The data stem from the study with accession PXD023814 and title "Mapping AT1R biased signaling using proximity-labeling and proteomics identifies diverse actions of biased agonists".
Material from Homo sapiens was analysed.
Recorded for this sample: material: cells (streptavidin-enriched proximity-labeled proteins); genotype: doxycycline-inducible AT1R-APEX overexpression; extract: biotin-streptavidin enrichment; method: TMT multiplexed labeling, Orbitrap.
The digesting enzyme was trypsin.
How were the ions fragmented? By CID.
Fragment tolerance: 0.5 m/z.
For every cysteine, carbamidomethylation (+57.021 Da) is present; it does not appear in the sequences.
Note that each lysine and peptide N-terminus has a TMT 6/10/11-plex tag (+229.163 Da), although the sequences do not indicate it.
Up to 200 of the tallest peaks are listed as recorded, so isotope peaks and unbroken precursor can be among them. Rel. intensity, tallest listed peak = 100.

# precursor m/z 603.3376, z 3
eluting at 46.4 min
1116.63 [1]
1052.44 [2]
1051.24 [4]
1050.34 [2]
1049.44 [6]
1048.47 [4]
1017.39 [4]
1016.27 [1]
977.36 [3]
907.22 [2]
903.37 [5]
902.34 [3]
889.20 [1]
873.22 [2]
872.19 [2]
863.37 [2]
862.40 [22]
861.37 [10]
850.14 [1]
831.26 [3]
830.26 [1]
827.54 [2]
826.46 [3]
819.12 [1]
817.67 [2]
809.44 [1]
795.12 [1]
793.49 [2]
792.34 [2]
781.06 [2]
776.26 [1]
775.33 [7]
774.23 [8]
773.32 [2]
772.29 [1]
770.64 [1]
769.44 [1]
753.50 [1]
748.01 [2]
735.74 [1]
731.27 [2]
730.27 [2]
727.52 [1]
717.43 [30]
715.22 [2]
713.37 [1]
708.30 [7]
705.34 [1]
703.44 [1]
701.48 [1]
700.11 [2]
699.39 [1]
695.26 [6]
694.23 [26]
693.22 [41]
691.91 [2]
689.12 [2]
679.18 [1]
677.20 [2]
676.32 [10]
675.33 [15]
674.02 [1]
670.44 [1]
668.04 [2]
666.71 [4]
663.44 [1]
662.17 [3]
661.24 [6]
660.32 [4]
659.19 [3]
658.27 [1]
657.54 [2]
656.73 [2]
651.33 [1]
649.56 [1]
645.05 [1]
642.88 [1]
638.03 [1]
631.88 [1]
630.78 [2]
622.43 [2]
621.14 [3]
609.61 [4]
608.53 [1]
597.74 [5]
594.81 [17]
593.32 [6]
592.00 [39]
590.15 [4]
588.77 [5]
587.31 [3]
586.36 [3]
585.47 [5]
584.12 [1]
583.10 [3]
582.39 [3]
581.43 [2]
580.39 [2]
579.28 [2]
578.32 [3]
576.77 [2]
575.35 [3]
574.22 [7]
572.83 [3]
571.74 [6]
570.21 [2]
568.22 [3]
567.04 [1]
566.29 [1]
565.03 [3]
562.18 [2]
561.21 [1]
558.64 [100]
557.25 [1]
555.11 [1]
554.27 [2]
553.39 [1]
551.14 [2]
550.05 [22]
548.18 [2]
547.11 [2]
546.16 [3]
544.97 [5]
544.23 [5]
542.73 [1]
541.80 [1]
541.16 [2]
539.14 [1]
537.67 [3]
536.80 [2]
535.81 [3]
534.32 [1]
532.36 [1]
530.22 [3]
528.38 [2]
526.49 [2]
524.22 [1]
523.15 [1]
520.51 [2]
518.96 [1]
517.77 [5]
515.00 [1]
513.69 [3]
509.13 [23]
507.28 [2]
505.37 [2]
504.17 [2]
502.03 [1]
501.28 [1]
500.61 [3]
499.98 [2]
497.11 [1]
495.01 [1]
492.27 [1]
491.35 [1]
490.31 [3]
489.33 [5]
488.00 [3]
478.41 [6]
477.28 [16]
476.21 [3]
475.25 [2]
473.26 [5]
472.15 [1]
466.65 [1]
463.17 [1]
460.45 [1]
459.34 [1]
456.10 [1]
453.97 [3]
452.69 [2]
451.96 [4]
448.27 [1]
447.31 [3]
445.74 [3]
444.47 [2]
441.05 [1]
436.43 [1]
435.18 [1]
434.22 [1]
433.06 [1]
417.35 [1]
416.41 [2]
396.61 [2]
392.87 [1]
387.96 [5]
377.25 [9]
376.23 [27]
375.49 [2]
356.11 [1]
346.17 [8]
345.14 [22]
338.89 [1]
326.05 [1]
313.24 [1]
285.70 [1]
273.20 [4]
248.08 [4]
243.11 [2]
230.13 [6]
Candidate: WSSAIQNVTDTK 99%
Theoretical neutral mass: 1806.9882 Da; Mass error: +1.6 ppm; Matched intensity: 32%; Bond coverage: 8 of 11; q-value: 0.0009; Source protein: Unconventional myosin-X (MYO10, Q9HD67); Protein's organism: Homo sapiens; Order not shown by the fragments: W1-S3, N7-V8
Matched peaks:
ion	m/z
b8++	558.64
y4	693.22
y3	592.00
y1	376.23
y2	477.28
y4-H2O	675.33
y1 M+1	377.25
b5	774.23
b4	661.24
y2 M+1	478.41
b3	590.15
b4 M+1	662.17
b6	902.34